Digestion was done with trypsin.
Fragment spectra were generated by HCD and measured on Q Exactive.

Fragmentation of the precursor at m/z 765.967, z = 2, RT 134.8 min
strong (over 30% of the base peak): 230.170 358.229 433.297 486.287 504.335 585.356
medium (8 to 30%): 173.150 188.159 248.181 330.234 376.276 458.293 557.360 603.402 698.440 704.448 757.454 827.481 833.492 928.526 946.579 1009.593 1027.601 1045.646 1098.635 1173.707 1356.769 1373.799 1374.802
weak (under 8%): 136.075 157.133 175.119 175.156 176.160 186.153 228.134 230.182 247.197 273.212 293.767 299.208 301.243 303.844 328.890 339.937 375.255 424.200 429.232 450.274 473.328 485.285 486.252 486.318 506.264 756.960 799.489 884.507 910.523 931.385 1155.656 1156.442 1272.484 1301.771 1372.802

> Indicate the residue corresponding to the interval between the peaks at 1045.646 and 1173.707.
That is a gap of 128.061, so it matches glutamine (Q) (residue mass 128.059).

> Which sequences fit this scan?
(+229.16)-QQVLETVAGK(+229.16)
Estimated probability: 0.99

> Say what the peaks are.
- QV internal, 228.134
- intact tag, 230.170
- a1, 330.234
- b1, 358.229
- y1, 376.276
- y2, 433.297
- a2, 458.293
- b2, 486.287
- y3, 504.335
- a3, 557.360
- b3, 585.356
- y4, 603.402
- b4, 698.440
- y5, 704.448
- p-H2O(2+), 756.960
- p-NH3(2+), 757.454
- a5, 799.489
- b5, 827.481
- y6, 833.492
- b6-H2O, 910.523
- b6, 928.526
- y7, 946.579
- b7-H2O, 1009.593
- b7, 1027.601
- y8, 1045.646
- b8, 1098.635
- b9, 1155.656
- y9, 1173.707